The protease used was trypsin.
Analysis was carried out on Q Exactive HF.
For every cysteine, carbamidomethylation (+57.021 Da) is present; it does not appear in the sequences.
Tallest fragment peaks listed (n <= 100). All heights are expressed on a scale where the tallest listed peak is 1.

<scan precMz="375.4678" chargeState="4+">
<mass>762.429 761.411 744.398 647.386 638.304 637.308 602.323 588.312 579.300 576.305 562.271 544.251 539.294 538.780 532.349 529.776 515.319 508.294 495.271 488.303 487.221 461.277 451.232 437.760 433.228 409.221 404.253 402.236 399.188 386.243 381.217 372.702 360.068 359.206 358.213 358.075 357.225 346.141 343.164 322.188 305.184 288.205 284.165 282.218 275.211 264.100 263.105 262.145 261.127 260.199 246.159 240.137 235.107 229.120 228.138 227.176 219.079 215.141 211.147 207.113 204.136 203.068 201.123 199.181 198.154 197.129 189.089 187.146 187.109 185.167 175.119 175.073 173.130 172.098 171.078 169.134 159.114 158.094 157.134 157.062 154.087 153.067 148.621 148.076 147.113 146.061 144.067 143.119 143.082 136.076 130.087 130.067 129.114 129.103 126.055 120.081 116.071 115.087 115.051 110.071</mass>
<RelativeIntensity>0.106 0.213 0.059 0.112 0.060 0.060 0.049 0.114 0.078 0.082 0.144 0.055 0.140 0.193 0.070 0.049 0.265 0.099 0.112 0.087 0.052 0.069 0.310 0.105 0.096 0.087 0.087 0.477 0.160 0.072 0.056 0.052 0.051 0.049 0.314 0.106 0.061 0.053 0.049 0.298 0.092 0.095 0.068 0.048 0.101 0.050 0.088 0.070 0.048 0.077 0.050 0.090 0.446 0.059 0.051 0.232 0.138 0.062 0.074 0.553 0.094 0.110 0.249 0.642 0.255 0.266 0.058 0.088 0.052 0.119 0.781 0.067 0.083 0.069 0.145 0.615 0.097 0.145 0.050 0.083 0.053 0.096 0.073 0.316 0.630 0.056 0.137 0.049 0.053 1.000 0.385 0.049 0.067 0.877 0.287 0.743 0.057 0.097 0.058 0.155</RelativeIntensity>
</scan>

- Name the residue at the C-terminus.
  K, lysine.

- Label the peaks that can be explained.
  129.10: y1-18, 130.09: y1-17, 147.11: y1, 199.18: a2, 227.18: b2, 275.21: y2, 284.17: PVS internal, 343.16: DIN internal, 372.70: y6-17^2+, 381.22: y6^2+, 386.24: y3-18, 399.19: PVSD internal, 404.25: y3, 437.76: y7^2+, 487.22: NDKE internal, 495.27: y8^2+, 515.32: y4-17, 529.78: y9-18^2+, 532.35: y4, 538.78: y9^2+, 539.29: b10-18^2+, 579.30: y10-18^2+, 588.31: y10^2+, 647.39: y5, 744.40: y6-17, 761.41: y6

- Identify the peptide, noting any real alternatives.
  1. LIPVSDINDKEKK (very strong, 99%)